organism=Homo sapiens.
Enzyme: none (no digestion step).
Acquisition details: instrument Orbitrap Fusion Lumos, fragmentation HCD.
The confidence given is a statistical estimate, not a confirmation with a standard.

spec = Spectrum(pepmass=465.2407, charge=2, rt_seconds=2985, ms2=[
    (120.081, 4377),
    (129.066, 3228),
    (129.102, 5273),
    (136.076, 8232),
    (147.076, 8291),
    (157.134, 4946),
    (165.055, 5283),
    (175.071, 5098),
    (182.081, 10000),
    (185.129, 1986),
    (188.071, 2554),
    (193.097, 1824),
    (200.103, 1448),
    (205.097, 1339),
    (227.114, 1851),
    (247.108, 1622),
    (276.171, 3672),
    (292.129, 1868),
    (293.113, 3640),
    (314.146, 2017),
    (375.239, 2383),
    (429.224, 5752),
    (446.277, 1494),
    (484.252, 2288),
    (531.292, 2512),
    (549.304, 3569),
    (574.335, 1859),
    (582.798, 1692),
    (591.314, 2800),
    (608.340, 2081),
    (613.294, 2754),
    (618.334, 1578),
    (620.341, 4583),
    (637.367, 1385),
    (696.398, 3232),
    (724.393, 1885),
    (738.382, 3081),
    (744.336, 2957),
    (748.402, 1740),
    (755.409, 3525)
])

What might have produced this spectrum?
SSFKVAQY
ID confidence: high

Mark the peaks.
182.08,y1
147.08,a2
136.08,imm Y
175.07,b2
620.34,b6
120.08,imm F
276.17,int FK
293.11,y2-17
549.30,b5
755.41,y6
738.38,y6-17
591.31,y5-17
531.29,b5-18
375.24,int FKV
608.34,y5
292.13,y2-18
748.40,b7
446.28,int FKVA
200.10,int AQ